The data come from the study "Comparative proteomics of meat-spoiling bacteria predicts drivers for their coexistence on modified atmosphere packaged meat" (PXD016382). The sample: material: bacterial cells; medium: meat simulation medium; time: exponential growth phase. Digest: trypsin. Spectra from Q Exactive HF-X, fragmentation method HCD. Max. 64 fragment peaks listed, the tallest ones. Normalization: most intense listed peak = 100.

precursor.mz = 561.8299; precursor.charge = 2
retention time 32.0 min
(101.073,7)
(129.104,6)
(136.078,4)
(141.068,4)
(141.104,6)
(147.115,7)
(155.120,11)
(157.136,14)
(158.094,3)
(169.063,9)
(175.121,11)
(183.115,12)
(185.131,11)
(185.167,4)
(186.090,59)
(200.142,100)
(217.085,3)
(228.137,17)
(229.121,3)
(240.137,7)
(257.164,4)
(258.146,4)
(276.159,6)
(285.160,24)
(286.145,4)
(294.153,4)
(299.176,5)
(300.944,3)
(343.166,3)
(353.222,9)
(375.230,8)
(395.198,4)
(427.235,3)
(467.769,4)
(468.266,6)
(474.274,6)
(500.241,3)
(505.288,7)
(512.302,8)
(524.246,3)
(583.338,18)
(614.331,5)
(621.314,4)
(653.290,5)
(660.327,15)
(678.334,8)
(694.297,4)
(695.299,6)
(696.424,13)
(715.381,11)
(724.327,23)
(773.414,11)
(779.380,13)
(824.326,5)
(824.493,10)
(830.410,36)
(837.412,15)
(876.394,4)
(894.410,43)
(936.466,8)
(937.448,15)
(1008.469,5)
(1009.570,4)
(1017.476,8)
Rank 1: IGQQIASHIR
Estimated confidence: fairly confident
Modified residues: none; Molecular formula: C48H83N17O14
Assignments: [(101.073, "immonium Q"), (158.094, "y(1)-NH3"), (175.121, "y(1)"), (299.176, "b(3)"), (427.235, "b(4)"), (467.769, "y(8)-H2O++"), (468.266, "y(8)-NH3++"), (505.288, "y(9)++"), (512.302, "y(4)"), (583.338, "y(5)"), (696.424, "y(6)"), (1009.570, "y(9)")]